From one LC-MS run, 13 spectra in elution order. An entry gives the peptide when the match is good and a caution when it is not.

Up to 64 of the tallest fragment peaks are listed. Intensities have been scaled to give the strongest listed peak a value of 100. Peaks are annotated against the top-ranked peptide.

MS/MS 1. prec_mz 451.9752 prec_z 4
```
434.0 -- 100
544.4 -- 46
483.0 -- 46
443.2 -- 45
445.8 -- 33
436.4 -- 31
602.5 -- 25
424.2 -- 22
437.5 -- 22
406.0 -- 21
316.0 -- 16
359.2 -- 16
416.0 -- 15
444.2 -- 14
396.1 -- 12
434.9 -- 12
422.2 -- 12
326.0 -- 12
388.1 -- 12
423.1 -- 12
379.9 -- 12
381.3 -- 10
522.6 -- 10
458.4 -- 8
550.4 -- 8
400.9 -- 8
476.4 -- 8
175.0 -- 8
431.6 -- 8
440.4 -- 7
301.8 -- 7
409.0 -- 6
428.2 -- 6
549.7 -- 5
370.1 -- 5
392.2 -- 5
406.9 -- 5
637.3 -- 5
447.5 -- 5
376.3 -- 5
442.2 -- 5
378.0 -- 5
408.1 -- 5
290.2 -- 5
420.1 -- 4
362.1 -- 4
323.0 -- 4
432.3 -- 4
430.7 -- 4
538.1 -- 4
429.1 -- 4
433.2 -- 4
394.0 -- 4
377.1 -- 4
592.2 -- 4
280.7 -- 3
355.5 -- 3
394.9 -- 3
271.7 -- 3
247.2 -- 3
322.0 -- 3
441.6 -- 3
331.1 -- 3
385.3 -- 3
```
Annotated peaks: y2 at 290.2; y3 at 476.4; y5^2 at 381.3; y6^2 at 445.8; y11^3 at 483.0; b1 at 359.2; b6^2 at 458.4; b7^2 at 522.6; b11^3 at 544.4; y9^2 or b3 at 602.5
ID: (tmt)-ESRPSEEREWDR
Certainty: 80%
Lower-ranked matches: -

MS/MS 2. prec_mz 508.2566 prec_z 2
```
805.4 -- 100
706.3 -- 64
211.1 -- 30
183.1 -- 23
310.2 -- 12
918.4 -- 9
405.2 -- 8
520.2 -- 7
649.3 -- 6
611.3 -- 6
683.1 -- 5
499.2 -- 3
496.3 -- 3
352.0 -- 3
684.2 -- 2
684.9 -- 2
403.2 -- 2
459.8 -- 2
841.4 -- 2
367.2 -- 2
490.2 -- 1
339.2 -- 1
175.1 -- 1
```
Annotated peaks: no assignments
ID: no confident match

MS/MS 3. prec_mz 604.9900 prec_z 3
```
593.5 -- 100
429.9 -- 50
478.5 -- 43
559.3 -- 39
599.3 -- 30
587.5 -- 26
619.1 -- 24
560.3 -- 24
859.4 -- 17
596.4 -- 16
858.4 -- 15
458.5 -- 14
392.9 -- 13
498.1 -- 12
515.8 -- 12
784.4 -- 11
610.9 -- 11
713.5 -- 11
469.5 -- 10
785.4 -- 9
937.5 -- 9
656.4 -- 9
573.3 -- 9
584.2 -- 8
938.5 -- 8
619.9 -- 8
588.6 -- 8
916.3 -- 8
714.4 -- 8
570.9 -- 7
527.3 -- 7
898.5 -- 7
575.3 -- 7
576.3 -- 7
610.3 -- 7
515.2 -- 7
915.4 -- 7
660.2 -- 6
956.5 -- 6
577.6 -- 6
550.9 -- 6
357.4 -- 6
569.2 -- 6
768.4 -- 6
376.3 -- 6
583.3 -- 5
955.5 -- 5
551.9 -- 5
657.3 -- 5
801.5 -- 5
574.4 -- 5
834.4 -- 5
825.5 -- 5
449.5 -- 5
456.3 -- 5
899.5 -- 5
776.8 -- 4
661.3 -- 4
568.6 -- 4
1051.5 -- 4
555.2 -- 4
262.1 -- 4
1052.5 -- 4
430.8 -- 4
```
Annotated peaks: no assignments
ID: unassigned

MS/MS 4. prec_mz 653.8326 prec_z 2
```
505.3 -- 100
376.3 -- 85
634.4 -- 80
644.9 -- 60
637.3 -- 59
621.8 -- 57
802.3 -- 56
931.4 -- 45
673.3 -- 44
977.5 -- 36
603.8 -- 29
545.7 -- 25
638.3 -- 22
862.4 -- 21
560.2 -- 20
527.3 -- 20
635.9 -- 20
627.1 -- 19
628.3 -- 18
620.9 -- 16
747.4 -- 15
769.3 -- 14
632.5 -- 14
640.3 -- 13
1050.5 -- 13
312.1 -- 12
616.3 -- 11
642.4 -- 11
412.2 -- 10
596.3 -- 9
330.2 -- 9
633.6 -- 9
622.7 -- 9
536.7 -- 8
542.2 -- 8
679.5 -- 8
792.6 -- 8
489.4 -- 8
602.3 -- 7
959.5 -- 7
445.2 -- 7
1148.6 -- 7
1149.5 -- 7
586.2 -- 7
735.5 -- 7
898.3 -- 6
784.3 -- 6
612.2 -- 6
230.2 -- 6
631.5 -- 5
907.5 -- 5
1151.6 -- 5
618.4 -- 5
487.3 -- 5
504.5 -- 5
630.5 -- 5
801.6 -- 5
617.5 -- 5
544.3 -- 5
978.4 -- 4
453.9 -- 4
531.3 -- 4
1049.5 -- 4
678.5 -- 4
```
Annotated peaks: no assignments
ID: no peptide assigned

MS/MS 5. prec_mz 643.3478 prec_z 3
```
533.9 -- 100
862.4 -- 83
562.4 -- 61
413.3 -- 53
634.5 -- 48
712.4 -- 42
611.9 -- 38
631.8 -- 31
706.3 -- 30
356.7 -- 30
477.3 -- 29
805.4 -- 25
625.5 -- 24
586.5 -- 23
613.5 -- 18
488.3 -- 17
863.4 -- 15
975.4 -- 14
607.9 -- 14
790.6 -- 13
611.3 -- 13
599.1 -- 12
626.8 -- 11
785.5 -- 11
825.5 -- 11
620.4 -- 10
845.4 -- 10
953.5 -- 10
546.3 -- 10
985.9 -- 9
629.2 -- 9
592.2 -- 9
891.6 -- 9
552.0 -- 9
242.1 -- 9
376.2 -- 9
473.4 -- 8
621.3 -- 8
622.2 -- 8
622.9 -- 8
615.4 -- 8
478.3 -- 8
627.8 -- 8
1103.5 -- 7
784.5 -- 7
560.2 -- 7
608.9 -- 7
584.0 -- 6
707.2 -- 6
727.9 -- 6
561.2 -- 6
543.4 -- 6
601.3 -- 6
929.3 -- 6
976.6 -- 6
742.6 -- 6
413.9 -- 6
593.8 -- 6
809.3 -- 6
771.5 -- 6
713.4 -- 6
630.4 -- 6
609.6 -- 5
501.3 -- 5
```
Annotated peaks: y1 at 376.2; y6 at 862.4; y7 at 975.4; y7^2 at 488.3; y8 at 1103.5; b6 at 825.5; b6^2 at 413.3; b7 at 953.5; b8^2 at 533.9; b10^2 at 634.5; y3-18 at 586.5; y6-17 at 845.4; y8-18^2 at 543.4; b10-18^2 at 625.5; b2 or b7^2 at 477.3; y6 M+1 at 863.4; y7 M+1 at 976.6
ID: (tmt)-SC(cam)GPPPQLSNGEVK(tmt)
Certainty: 35%
Lower-ranked matches: -

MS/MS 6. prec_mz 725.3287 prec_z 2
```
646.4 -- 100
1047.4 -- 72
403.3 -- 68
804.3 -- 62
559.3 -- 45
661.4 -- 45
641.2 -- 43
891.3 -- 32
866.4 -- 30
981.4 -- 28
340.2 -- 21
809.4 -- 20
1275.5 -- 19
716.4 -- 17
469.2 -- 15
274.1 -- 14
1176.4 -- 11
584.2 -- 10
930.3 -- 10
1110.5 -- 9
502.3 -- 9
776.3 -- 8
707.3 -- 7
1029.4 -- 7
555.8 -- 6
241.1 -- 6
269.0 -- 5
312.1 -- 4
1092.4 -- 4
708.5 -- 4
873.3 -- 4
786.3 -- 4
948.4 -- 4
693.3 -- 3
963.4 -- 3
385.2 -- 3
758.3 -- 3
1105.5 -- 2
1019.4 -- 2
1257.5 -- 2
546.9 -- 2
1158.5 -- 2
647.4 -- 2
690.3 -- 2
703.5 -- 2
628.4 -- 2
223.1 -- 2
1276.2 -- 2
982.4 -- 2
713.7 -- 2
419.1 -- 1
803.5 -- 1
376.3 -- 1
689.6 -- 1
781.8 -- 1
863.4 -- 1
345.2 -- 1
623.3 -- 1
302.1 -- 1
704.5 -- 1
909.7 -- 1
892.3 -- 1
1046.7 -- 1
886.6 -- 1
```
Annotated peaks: no assignments
ID: no confident match

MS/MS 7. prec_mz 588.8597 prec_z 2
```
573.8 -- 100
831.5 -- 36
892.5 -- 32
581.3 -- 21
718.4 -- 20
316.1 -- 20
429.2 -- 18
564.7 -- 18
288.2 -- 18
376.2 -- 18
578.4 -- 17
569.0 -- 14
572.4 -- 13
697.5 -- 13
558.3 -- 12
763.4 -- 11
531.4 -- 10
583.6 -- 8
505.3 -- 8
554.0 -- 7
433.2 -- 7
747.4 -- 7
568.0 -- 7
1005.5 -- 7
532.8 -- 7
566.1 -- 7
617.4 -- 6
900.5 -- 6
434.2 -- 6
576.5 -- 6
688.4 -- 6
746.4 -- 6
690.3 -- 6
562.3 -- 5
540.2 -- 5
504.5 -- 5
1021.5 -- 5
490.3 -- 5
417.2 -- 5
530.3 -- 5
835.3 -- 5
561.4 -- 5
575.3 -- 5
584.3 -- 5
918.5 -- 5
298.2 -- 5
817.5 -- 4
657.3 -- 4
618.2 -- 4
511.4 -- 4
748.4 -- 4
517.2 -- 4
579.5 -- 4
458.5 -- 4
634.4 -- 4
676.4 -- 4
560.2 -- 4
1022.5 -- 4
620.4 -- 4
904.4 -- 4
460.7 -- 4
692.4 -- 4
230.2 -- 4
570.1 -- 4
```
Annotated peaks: no assignments
ID: none found

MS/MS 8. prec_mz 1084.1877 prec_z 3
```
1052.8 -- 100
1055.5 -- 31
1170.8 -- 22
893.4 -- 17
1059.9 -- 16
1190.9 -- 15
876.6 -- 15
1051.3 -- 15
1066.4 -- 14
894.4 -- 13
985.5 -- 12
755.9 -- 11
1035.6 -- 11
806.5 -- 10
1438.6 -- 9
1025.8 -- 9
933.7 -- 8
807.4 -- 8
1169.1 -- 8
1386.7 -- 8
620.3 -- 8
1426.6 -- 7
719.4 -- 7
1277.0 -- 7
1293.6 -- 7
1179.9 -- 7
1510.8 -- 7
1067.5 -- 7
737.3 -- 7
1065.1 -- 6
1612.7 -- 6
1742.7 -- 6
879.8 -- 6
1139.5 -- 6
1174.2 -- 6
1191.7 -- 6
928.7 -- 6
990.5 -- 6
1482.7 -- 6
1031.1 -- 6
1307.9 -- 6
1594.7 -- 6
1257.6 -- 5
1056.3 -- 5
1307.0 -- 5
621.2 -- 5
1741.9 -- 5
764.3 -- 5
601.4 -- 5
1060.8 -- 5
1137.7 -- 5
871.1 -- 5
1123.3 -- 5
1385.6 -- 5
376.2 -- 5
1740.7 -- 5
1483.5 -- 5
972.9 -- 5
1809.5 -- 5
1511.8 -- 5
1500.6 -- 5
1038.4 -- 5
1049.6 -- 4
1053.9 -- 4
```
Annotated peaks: no assignments
ID: unassigned

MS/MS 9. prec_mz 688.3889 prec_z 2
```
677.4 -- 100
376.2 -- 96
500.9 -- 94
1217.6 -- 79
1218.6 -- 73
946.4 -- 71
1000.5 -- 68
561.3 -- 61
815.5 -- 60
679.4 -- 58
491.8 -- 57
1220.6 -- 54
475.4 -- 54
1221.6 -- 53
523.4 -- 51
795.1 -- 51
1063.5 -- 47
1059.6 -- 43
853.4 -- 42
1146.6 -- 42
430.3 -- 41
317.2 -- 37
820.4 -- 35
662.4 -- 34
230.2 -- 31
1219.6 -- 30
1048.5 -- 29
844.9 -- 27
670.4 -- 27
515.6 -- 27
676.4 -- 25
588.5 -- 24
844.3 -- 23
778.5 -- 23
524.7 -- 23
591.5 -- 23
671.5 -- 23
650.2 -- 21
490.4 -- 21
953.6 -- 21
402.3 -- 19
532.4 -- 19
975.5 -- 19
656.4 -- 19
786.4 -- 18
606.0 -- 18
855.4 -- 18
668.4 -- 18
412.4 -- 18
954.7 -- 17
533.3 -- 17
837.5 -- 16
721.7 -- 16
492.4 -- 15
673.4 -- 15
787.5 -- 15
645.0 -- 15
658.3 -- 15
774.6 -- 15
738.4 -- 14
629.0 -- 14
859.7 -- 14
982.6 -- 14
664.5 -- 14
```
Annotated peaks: y1 at 376.2; y2 at 523.4; y4 at 815.5; y5 at 946.4; y6 at 1059.6; b1 at 317.2; b2 at 430.3; b3 at 561.3; b5 at 853.4; b6 at 1000.5; y3-18 at 668.4; b2-18 at 412.4; b6-18 at 982.6; a2 at 402.3; parent-18^2 at 679.4
ID: (tmt)-SLMEYFK(tmt)
Certainty: 60%
Lower-ranked matches: -

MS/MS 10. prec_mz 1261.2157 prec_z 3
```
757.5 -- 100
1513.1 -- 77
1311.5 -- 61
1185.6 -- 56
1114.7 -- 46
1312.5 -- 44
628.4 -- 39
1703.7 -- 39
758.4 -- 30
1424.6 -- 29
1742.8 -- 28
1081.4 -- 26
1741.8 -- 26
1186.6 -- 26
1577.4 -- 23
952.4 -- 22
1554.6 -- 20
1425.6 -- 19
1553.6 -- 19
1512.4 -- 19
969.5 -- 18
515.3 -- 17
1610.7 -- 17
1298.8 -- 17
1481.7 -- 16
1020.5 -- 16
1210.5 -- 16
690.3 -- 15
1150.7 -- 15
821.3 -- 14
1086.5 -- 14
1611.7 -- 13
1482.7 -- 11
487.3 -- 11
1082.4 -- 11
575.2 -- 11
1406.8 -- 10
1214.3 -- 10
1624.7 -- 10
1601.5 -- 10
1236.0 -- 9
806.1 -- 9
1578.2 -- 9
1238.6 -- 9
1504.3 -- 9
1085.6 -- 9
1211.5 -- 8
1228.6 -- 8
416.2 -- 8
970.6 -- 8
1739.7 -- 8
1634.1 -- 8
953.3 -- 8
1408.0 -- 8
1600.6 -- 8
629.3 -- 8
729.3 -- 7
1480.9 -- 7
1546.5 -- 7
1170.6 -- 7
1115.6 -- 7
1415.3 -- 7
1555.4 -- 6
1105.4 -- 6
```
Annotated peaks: no assignments
ID: none found

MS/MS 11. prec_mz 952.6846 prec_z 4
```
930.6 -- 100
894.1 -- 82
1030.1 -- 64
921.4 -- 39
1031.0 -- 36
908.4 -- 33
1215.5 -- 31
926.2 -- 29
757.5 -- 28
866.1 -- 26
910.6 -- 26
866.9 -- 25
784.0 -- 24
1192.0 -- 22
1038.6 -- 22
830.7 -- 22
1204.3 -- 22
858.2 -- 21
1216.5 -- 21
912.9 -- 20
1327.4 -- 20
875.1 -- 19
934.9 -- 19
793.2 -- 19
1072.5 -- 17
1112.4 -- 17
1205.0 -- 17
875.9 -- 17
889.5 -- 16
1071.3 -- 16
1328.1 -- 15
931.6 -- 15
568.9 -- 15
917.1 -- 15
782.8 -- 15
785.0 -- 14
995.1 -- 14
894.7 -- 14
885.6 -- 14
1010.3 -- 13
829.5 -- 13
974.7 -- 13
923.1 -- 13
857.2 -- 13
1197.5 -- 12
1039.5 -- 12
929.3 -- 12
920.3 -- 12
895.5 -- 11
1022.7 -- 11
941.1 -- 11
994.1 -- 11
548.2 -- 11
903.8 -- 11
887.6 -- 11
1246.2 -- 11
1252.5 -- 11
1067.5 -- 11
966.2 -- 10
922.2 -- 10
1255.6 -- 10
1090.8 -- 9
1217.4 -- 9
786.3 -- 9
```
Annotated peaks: no assignments
ID: unassigned

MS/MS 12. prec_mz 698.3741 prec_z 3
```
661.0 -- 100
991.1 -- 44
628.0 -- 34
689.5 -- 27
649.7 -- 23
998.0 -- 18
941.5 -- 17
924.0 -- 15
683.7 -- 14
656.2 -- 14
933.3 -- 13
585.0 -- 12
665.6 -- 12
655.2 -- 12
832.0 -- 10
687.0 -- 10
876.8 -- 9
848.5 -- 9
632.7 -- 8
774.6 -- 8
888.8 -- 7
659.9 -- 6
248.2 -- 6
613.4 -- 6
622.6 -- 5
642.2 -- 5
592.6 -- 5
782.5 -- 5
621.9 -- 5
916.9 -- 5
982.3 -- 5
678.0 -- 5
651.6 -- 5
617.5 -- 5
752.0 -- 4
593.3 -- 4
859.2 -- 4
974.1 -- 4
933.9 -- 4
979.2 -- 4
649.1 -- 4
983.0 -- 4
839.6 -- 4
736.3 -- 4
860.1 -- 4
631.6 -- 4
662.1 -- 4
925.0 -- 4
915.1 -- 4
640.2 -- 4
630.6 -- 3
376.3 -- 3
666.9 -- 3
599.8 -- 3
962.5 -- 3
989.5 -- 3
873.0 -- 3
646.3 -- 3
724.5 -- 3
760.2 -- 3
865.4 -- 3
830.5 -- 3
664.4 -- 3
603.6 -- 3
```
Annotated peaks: no assignments
ID: not identified

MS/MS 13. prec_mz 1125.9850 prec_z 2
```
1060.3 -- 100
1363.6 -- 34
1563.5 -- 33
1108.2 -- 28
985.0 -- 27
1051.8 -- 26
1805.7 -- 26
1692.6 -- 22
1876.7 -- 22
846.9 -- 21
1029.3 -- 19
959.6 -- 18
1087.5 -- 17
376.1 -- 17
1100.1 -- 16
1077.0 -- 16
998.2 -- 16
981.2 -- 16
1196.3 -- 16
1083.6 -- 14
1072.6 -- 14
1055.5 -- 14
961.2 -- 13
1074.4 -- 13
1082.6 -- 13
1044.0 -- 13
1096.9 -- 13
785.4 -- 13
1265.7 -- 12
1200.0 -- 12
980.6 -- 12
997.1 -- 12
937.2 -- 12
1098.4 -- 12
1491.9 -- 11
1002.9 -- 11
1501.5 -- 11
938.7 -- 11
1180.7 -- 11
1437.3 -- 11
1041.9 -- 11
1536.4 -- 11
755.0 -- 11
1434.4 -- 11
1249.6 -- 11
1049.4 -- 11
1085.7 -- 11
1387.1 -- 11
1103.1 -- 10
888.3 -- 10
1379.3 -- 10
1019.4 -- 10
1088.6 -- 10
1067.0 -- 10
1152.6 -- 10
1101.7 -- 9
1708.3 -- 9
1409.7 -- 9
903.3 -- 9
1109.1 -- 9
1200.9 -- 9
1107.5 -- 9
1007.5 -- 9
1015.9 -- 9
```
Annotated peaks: no assignments
ID: unassigned

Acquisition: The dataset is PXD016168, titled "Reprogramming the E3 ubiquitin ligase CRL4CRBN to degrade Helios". The sample was obtained from Homo sapiens. Recorded for this sample: run type: fraction series; strain: Jurkat; material: cells; health: T-cell acute lymphoblastic leukemia cell line; time: 4 hours; tmt channels: vehicle (DMSO) x3, ALV1 1 µM, ALV2 1 µM; fraction: 1. The digesting enzyme was trypsin. Instrument: Orbitrap Fusion Lumos (fragmentation by CID). Fragment tolerance: 0.5 m/z.